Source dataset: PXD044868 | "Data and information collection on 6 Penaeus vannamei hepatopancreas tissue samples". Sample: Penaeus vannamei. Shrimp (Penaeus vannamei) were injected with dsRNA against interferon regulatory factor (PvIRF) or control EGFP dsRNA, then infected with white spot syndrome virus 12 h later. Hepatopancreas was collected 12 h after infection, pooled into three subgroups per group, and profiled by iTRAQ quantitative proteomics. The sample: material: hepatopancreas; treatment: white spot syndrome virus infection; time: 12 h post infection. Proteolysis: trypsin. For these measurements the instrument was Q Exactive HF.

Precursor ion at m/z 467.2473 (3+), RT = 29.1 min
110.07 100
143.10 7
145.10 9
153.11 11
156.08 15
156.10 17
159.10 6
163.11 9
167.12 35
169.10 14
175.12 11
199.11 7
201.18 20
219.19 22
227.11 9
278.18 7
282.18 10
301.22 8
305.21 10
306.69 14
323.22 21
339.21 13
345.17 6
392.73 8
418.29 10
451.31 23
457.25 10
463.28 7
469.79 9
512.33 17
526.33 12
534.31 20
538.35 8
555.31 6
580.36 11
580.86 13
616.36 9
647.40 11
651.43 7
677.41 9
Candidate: [iTRAQ8plex]-GTAIHELM[Oxidation]HA, 70%
Identified fragments:
* 227.11 = y2
* 463.28 = b2
* 534.31 = b3
* 647.40 = b4
* 392.73 = b5++
* 457.25 = b6++
* 110.07 = imm(H)
* 305.21 = cleaved tag